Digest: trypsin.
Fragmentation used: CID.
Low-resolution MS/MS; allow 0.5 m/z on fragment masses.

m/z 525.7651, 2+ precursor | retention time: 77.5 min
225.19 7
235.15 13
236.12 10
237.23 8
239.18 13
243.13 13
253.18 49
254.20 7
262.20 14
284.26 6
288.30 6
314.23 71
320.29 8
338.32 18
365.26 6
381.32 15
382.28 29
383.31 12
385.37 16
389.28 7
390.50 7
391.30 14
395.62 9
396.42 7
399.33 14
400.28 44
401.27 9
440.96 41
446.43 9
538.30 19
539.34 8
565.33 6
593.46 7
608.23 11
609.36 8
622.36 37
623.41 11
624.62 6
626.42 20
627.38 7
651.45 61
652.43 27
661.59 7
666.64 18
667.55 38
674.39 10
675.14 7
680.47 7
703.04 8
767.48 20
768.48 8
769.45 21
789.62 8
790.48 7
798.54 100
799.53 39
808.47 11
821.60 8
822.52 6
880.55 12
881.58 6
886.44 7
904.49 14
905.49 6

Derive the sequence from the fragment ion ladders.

The precursor ion at m/z 525.7651 carries charge 2+, so its neutral mass is 1049.516 Da.

The y series goes from the C-terminus, and its starting value is water plus a proton (19.018):
y2 262.20: +243.18 = tentatively D + K/Q, or E + N, or G + W, or R + S, order unknown
y4 538.30: +276.10 = tentatively E + F, or E + M(+15.99), or L/I + Y, order unknown
y5 651.45: +113.15 = L/I
y6 798.54: +147.09 = F
Difference between MH+ and the last y ion: 251.98 = tentatively D + H, order unknown

Here is the b series, read from the N-terminus and starting from a proton (1.007):
b2 253.18: +252.17 = tentatively D + H, order unknown
b3 400.28: +147.10 = F
b5 626.42: +226.14 = tentatively E + P, or L/I + L/I, order unknown
b7 904.49: +278.07 = tentatively D + Y, or F + M, or M + M(+15.99), order unknown
From the last b ion up to MH+ less water: 128.02 = K/Q

b 626.42 plus y 538.30 differs from the neutral mass plus two protons by 113.19 = L/I
b 626.42 plus y 262.20 differs from the neutral mass plus two protons by 162.91 = Y
b 904.49 plus y 262.20 differs from the neutral mass plus two protons by 115.16 = D

Putting the steps together: [252.17]FLLYD(K/Q). This is not a full sequence. Read L as L or I.

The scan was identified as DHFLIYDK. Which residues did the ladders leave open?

Gap 252.17 -> DH (252.086)
Calculated mass 1049.518 Da; observed 1049.516 Da.

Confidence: very high, 99%
Matched peaks: 225.19 [a(2)], 235.15 [b(2)-18], 253.18 [b(2)], 262.20 [y(2)], 382.28 [b(3)-18], 400.28 [b(3)], 401.27 [b(3) iso1], 538.30 [y(4)], 539.34 [y(4) iso1], 626.42 [b(5)], 627.38 [b(5) iso1], 651.45 [y(5)], 652.43 [y(5) iso1], 798.54 [y(6)], 799.53 [y(6) iso1], 886.44 [b(7)-18], 904.49 [b(7)], 905.49 [b(7) iso1]